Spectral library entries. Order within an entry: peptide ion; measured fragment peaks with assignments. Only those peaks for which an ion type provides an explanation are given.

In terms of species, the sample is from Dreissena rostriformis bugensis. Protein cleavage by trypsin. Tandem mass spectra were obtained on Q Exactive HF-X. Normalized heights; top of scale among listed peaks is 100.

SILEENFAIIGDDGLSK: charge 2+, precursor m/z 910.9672
> 120.081 64 <imm. F>
> 129.102 50 <y1-H2O>
> 147.113 41 <y1>
> 173.128 74 <a2>
> 201.124 91 <b2>
> 234.145 28 <y2>
> 314.207 30 <b3>
> 404.249 38 <y4>
> 519.269 25 <y5>
> 691.325 100 <y7>
> 804.406 79 <y8>
> 902.455 33 <parent-NH3(2+)>
> 917.494 61 <y9>
> 988.526 59 <y10>
Reliability: 99%

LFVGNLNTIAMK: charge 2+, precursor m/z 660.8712
> 104.053 12 <imm. M>
> 120.081 90 <imm. F>
> 129.102 32 <y1-H2O>
> 130.087 13 <y1-NH3>
> 147.113 31 <y1>
> 233.165 100 <a2>
> 261.160 66 <b2>
> 271.142 8 <VGN internal>
> 349.192 25 <y3>
> 400.220 8 <NTIA internal>
> 418.205 17 <FVGN internal>
> 462.278 9 <y4>
> 563.320 11 <y5>
> 677.356 21 <y6>
> 790.445 12 <y7>
> 904.483 9 <y8>
> 961.513 47 <y9>
> 1060.573 36 <y10>
Reliability: 99%

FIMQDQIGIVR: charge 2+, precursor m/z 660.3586
> 101.071 4 <imm. Q>
> 104.053 18 <imm. M>
> 120.081 61 <imm. F>
> 175.119 26 <y1>
> 233.165 100 <a2>
> 244.091 8 <QD internal>
> 257.161 3 <y2-NH3>
> 260.107 11 <MQ internal>
> 261.160 39 <b2>
> 274.187 11 <y2>
> 375.132 7 <MQD internal>
> 387.270 4 <y3>
> 444.293 35 <y4>
> 455.757 5 <y8-H2O(2+)>
> 557.378 15 <y5>
> 668.413 4 <y6-NH3>
> 685.436 32 <y6>
> 800.462 46 <y7>
> 911.494 16 <y8-NH3>
> 928.521 41 <y8>
> 1042.537 4 <y9-NH3>
> 1059.560 78 <y9>
Reliability: 99%